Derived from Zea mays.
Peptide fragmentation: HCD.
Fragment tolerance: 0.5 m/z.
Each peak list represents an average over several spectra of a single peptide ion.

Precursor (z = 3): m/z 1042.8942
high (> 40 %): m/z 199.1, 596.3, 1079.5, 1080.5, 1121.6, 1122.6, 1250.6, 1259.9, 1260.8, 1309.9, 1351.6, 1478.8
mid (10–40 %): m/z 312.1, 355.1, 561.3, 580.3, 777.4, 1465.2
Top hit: VPTPNVSVVDLVINTVKTGITADDVN(+0.98)AAFR
Estimated probability: 0.50
Annotated peaks: y5-H2O or b11++ 561.3; a6 580.3; b8-NH3 777.4; b11 1121.6; y12 1250.6; y24++ 1259.9; y25++ 1309.9; y13 1351.6